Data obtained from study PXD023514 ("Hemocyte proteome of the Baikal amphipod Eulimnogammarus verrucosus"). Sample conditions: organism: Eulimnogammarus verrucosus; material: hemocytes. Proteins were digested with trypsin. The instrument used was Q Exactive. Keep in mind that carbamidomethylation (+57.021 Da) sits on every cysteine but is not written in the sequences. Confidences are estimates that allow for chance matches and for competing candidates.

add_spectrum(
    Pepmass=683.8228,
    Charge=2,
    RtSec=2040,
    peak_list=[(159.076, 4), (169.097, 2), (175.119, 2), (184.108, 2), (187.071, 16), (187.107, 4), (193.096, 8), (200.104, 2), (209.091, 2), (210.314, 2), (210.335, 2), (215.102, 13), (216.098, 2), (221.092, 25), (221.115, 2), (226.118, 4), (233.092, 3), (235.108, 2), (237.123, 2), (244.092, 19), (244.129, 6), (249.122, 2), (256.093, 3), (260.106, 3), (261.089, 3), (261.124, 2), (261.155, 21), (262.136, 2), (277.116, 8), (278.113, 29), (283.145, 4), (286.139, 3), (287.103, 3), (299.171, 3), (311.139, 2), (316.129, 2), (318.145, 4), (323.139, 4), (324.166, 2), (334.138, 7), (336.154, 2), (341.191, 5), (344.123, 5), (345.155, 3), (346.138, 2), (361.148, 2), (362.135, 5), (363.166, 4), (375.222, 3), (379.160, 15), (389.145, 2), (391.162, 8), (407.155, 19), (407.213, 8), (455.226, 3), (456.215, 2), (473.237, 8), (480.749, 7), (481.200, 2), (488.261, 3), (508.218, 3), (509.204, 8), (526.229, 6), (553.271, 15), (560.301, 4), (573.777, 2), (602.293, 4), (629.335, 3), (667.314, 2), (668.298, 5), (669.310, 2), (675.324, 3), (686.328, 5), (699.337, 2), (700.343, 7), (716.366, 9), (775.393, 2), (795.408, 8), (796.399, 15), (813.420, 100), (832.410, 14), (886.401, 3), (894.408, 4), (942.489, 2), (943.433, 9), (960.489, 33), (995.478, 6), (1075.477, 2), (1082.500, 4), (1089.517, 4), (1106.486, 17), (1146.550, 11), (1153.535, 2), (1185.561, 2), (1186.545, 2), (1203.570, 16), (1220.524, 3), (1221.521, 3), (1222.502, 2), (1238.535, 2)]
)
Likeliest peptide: YGGEFPSRPDNK
Conf.: 99%
Elemental formula: C60H87N17O20 | Monoisotopic mass: 1365.6313 Da | Precursor mass error: -0.2 ppm | Cleavages seen: 10 of 11 | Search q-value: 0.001 | Neutral mass: 1365.631 Da | Residues whose order the peaks leave open: P9-D10
Fragment annotation:
159.076 int GE-CO
187.071 int GE
193.096 a2
221.092 b2
244.092 int GGE
244.129 y2-NH3
249.122 int EF-CO
261.155 y2
277.116 int EF
278.113 b3
316.129 int GEF-H2O
334.138 int GEF
341.191 int PSR
379.160 a4
389.145 b4-H2O
391.162 int GGEF
407.155 b4
407.213 y7++
455.226 y4-H2O
473.237 y4
480.749 y8++
488.261 int FPSR
553.271 int PSRPD
573.777 y10++
602.293 y11++
629.335 y5
667.314 int PSRPDN
699.337 y6-NH3
716.366 y6
795.408 y7-H2O
796.399 y7-NH3
813.420 y7
894.408 b8
960.489 y8
1106.486 b10
1146.550 y10
1185.561 y11-H2O
1186.545 y11-NH3
1203.570 y11
1220.524 b11
1221.521 b11 iso1